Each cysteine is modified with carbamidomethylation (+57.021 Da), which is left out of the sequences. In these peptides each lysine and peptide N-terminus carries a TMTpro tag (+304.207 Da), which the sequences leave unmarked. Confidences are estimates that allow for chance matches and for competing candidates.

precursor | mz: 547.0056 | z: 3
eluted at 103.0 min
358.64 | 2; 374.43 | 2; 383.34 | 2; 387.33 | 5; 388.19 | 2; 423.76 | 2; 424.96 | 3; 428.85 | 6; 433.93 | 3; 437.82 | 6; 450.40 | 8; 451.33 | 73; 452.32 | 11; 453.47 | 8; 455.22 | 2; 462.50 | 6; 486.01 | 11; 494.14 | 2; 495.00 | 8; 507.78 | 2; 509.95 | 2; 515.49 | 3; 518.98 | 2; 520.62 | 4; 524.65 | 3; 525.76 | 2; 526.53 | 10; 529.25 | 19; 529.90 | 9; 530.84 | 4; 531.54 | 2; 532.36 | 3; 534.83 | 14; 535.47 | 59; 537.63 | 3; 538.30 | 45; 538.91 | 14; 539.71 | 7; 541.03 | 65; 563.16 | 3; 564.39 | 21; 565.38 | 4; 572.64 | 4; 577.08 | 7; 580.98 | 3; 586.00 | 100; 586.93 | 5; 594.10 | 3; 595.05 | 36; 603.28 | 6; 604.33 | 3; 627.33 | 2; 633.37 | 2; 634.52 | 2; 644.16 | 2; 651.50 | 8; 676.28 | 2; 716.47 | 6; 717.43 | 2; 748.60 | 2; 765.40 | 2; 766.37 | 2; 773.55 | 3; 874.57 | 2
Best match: GAVALGTNSLK (firm)
PTMs: only the fixed ones | Calculated monoisotopic mass: 1637.9962 Da | Precursor mass error: -0.7 ppm | Share of listed intensity explained: 64% | Bond coverage: 7 of 10 | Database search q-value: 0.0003 | Species: Homo sapiens | Measured neutral mass: 1637.995 Da
Fragment assignments:
- b7^2+, 437.82
- y1, 451.33
- y1 M+1, 452.32
- b8-H2O^2+, 486.01
- b8^2+, 495.00
- b9-H2O^2+, 529.25
- b3, 532.36
- b9^2+, 538.30
- p-H2O^3+, 541.03
- y2, 564.39
- y2 M+1, 565.38
- b10-H2O^2+, 586.00
- b10^2+, 595.05
- y3, 651.50
- b5, 716.47
- b5 M+1, 717.43
- b6, 773.55
- b7, 874.57

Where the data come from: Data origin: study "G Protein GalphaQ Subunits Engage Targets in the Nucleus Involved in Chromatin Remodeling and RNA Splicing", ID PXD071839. The sample originates from Homo sapiens. Proteins were subjected to digestion with trypsin. Note that the data were acquired on Orbitrap Fusion with CID fragmentation. MS2 resolution: low (0.5 m/z tolerance).